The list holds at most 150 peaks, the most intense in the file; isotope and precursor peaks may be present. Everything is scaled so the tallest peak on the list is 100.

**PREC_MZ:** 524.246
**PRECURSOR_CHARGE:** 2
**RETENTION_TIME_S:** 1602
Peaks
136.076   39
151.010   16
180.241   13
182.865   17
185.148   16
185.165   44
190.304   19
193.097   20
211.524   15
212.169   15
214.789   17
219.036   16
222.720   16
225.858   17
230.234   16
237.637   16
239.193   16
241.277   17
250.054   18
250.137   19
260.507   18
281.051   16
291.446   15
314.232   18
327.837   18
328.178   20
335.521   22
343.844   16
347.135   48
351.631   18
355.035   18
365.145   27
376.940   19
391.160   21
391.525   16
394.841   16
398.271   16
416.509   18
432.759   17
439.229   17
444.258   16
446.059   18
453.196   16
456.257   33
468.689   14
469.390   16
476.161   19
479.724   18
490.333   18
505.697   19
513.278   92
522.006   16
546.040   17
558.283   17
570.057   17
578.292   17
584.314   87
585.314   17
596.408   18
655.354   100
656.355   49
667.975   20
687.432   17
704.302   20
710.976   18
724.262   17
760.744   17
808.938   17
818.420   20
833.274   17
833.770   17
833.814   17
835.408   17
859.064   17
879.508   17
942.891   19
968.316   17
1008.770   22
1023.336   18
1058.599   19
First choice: GDGYAAGPPSR (99%)
PTMs: none
Cleavages seen: 5 of 10
Organism: Chlamydomonas reinhardtii
Neutral mass: 1046.477 Da
Stretches of unproven order: G1-G3, P8-R11
Fragment ions: 136.076: immonium Y, 328.178: y(7)²⁺, 439.229: y(4)-NH3, 456.257: y(4), 513.278: y(5), 584.314: y(6), 585.314: y(6) M+1, 655.354: y(7), 656.355: y(7) M+1, 818.420: y(8)

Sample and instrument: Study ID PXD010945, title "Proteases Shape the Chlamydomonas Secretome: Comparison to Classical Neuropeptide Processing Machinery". This sample is of Chlamydomonas reinhardtii origin. The sample: material: soluble secretome of mating gametes; extract: SDS-PAGE gel slice, tryptic digest. The digestion used trypsin. Spectrometer: Orbitrap Fusion.